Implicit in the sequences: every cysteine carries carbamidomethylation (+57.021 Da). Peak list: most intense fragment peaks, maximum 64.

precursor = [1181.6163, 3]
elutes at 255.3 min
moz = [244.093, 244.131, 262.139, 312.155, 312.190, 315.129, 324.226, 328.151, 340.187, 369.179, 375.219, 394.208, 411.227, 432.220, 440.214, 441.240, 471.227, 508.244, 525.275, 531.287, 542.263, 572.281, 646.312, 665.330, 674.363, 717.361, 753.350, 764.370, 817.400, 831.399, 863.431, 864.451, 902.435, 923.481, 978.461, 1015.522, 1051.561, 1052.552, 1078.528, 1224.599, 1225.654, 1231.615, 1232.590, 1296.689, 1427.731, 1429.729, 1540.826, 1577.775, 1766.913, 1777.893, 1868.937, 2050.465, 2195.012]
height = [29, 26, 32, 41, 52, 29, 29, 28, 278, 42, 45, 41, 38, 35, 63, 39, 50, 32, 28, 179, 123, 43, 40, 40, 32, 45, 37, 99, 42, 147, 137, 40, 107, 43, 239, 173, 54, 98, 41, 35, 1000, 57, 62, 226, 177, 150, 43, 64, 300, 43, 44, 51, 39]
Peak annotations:
y3+ +QER: 432.22
y4+ +V: 531.29
y5+ +D: 646.31
y6+ +A: 717.36
y7+ +N: 831.40
y8+ +A: 902.44
y9+ +L: 1015.52
y11+ +PI: 1225.65
y12+ +A: 1296.69
y13+ +M: 1427.73
y14+ +I: 1540.83
y16+ +PE: 1766.91
b3+ +N(+0.98)VP: 312.16
b5+ +AG: 440.21
b8+ +PAG: 665.33
b11+ +GQQ: 978.46
internal LTP: 312.19
internal PIL: 324.23
internal TPE: 328.15
internal PEI: 340.19
internal PAGPA: 394.21
internal PEIM: 471.23
internal PEIMA: 542.26
Assignment: N(+0.98)VPAGPAGGQQVDLASVLTPEIMAPILANADVQER
Confidence: 0.90
Other possibilities: none
PTMs: deamidation on N1
Chemical formula: C153H252N42O52S
Precursor mass error: +5.2 ppm
Share of listed intensity explained: 69%
Cleavages seen: 16 of 34
Taxon: Homo sapiens
Residues whose order the peaks leave open: N1-P3, A4-G5, P6-G8, G9-Q11, V12-T19, P20-E21, P25-I26, Q33-R35

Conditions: Sample from Homo sapiens. Peptide fragmentation: HCD.